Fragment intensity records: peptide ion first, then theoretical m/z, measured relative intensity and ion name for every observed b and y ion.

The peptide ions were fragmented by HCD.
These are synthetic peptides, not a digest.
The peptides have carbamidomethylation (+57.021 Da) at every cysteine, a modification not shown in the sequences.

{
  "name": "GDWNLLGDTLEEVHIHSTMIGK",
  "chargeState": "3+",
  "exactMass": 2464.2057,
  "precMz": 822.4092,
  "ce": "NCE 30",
  "peak_list": [[147.113, 24, "y1"], [204.134, 30, "y2"], [317.218, 9, "y3"], [448.259, 8, "y4"], [473.178, 17, "b4"], [549.307, 5, "y5"], [586.262, 29, "b5"], [636.339, 19, "y6"], [699.346, 7, "b6"], [747.393, 7, "y13^2"], [773.397, 40, "y7"], [790.373, 5, "b14^2"], [797.917, 24, "y14^2"], [855.430, 8, "y15^2"], [883.941, 100, "y16^2"], [886.482, 6, "y8"], [940.483, 86, "y17^2"], [997.025, 22, "y18^2"], [1023.540, 28, "y9"], [1054.046, 9, "y19^2"], [1122.609, 8, "y10"], [1251.651, 9, "y11"]]
}

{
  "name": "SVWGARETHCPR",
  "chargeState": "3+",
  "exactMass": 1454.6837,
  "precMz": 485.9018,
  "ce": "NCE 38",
  "peak_list": [[175.119, 4, "y1"], [187.108, 6, "b2"], [272.172, 8, "y2"], [285.134, 2, "y4^2"], [335.658, 1, "y5^2"], [432.202, 8, "y3"], [478.230, 1, "y7^2"], [512.752, 1, "b9^2"], [513.749, 3, "y8^2"], [542.259, 39, "y9^2"], [569.261, 5, "y4"], [635.299, 100, "y10^2"], [641.293, 1, "b11^2"], [657.347, 1, "b6"], [670.309, 5, "y5"], [684.833, 3, "y11^2"], [786.389, 1, "b7"], [799.352, 5, "y6"]]
}

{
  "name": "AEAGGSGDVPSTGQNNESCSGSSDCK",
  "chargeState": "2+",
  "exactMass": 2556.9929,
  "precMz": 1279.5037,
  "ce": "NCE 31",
  "peak_list": [[201.087, 7, "b2"], [307.143, 33, "y2"], [473.199, 8, "b6"], [509.202, 8, "y4"], [645.247, 52, "b8"], [653.256, 22, "y6"], [740.288, 25, "y7"], [744.316, 49, "b9"], [900.319, 11, "y8"], [907.849, 39, "y17^2"], [987.351, 25, "y9"], [1116.393, 7, "y10"], [1230.436, 11, "y11"], [1344.479, 20, "y12"], [1529.559, 27, "y14"], [1814.692, 100, "y17"]]
}